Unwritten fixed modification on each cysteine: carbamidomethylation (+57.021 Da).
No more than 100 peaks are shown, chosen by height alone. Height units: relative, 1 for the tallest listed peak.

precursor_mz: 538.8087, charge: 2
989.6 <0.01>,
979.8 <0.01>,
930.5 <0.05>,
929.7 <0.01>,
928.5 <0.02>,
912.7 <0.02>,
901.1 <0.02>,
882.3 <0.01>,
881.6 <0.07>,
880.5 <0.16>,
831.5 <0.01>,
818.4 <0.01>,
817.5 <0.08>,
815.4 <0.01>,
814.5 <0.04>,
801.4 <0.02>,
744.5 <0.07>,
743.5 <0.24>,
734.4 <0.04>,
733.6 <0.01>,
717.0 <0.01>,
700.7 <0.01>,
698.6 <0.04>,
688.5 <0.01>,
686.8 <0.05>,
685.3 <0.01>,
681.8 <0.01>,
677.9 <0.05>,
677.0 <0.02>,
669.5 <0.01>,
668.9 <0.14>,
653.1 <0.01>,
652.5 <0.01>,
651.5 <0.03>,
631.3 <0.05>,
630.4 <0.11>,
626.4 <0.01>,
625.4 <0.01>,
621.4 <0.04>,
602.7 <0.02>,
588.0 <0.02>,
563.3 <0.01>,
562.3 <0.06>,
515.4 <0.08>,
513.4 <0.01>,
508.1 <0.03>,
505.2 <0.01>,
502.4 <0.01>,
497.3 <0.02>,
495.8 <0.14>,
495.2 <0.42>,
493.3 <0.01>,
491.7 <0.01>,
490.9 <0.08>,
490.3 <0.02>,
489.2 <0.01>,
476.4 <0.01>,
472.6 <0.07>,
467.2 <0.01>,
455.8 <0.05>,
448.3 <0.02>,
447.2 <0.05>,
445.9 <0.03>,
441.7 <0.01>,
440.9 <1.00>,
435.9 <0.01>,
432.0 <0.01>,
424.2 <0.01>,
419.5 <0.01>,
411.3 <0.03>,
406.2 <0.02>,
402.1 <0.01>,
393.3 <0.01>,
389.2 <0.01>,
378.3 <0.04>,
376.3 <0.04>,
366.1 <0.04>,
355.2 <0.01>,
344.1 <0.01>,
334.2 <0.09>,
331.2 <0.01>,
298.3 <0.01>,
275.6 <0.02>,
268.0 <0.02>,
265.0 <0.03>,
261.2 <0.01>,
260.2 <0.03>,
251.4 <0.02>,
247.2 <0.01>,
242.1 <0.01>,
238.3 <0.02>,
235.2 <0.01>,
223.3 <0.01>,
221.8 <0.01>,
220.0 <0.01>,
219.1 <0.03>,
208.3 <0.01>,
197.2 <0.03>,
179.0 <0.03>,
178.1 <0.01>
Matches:
  PVHLDSPAIK: 99%
Modifications: none
Precursor mass error: +0.2 ppm
Intensity explained: 49%
Protein match: Alpha-1B-glycoprotein (A1BG, P04217)
Species: Homo sapiens
Precursor neutral mass: 1075.603 Da
Termini: one end was not made by the enzyme
Residues whose order the peaks leave open: S6-A8
Fragment ions:
197.2	b2
260.2	y2
334.2	b3
411.3	y4-NH3
440.9	y8(2+)
447.2	b4
448.3	b4 isotope
490.3	y9(2+)
497.3	y5-H2O
515.4	y5
562.3	b5
563.3	b5 isotope
630.4	y6
743.5	y7
744.5	y7 isotope
817.5	b8
818.4	b8 isotope
880.5	y8
881.6	y8 isotope
930.5	b9

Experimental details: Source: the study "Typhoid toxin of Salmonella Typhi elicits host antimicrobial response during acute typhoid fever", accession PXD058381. The sample was sourced from Homo sapiens. Plasma proteomics of human participants challenged with wild-type toxigenic or toxin-negative Salmonella Typhi, compared with uninfected baseline samples. The study asks which host proteins are released in response to typhoid toxin during bacteraemia. Recorded for this sample: material: blood plasma, immunodepleted of 14 abundant proteins. Digested with trypsin. Fragmentation: CID; instrument: LTQ Orbitrap Elite. Fragment m/z values are accurate only to about 0.5.